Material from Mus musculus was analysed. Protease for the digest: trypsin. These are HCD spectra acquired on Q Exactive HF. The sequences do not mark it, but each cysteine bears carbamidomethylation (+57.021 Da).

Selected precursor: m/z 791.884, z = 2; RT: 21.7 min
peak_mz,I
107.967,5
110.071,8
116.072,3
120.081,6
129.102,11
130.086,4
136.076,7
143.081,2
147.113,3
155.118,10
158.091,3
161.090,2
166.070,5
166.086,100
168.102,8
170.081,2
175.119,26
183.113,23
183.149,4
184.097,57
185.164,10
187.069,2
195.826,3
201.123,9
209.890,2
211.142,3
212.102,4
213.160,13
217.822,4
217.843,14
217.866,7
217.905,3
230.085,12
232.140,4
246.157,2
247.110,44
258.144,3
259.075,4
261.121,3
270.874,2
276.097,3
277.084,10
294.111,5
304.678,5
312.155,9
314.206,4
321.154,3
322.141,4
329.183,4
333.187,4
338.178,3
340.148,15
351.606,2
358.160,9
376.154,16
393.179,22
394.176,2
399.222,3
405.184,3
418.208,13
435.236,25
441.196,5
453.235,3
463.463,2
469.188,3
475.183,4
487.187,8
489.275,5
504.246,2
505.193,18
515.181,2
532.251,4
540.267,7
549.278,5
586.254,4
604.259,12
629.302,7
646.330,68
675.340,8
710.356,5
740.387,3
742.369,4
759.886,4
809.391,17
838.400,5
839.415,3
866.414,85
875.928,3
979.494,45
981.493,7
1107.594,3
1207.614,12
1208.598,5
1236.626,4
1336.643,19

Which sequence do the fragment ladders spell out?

The precursor has m/z 791.884 and charge 2+, which gives a neutral mass of 1581.753 Da.

The y series goes from the C-terminus, and its starting value is water plus a proton (19.018):
y1 175.119: +156.101 = R
y2 338.178: +163.059 = Y
y3 435.236: +97.058 = P
y4 549.278: +114.042 = N
y5 646.330: +97.052 = P
y6 809.391: +163.061 = Y
y7 866.414: +57.023 = G
y8 979.494: +113.080 = L/I
y ion 1207.614: +228.120 = a gap that could be D + L/I, or E + V
y ion 1336.643: +129.029 = E
From the last y ion to the whole peptide (MH+): 246.12 = a gap that could be F + V, or M(+15.99) + V

For the b series, read from the N-terminus and start from a proton (1.007):
b2 247.110: +246.103 = a gap that could be M(+15.99) + V
b3 376.154: +129.044 = E
b ion 604.259: +228.105 = a gap that could be D + L/I, or E + V, or M + P, or N + N

Putting the steps together: [gap 246.103]E[gap 228.105]LGYPNPYR. This is not a full sequence. Any L could be I.

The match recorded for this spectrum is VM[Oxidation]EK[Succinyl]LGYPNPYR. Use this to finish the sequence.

246.103 = VM[Oxidation] (calculated 246.104)
228.105 = K[Succinyl] (calculated 228.111)
The whole peptide comes to 1581.750 Da, against 1581.753 measured.

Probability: 0.99
Ion assignments: 136.076 imm Y; 158.091 y1-NH3; 175.119 y1; 183.113 b2-CH4SO; 212.102 int(PN); 247.110 b2; 259.075 int(M[Oxidation]E-H2O); 261.121 int(YP); 277.084 int(M[Oxidation]E); 312.155 b3-CH4SO; 321.154 y2-NH3; 338.178 y2; 340.148 int(EK[Succinyl]-H2O); 358.160 int(EK[Succinyl]); 376.154 b3; 399.222 int(K[Succinyl]LG); 418.208 y3-NH3; 435.236 y3; 487.187 int(M[Oxidation]EK[Succinyl]-H2O); 505.193 int(M[Oxidation]EK[Succinyl]); 532.251 y4-NH3; 540.267 b4-CH4SO; 549.278 y4; 586.254 b4-H2O; 604.259 b4; 629.302 y5-NH3; 646.330 y5; 759.886 precursor-CH4SO++; 809.391 y6; 866.414 y7; 979.494 y8; 1207.614 y9; 1336.643 y10